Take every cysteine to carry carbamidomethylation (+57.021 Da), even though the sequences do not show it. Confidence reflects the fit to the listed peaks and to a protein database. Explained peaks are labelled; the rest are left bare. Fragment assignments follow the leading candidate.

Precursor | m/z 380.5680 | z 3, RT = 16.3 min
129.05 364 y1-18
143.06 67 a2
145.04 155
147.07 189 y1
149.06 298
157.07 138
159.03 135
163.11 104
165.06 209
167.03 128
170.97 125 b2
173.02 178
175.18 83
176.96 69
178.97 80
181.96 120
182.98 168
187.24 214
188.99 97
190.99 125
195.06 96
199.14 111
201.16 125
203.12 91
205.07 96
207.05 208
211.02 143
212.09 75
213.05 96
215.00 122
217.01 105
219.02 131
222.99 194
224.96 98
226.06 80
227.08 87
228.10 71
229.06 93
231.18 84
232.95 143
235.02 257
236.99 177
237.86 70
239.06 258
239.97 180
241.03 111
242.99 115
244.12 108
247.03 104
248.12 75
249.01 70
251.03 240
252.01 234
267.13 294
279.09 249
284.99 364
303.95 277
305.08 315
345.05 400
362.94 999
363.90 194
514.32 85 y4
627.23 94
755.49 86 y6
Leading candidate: VATIQLNRPK (90%)
Modified residues: none
Elemental formula: C50H90N16O14
Theoretical neutral mass: 1138.6822 Da
Mass error: -0.1 ppm
Matched intensity: 9%
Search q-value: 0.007
Taxon: Mycolicibacterium smegmatis
Observed mass: 1138.682 Da
Residues whose order the peaks leave open: V1-A2, T3-I4, Q5-L6, N7-P9

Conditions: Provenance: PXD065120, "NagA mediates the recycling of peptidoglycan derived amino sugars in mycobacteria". Sample: Mycolicibacterium smegmatis. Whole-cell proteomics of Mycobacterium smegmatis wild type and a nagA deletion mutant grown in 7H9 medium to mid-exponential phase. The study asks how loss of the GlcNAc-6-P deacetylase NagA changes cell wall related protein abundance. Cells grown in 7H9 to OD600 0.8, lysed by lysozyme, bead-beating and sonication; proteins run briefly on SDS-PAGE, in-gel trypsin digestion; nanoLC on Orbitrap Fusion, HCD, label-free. Proteins were proteolysed with trypsin. Data acquired on Orbitrap Fusion. Low-resolution MS/MS; allow 0.5 m/z on fragment masses.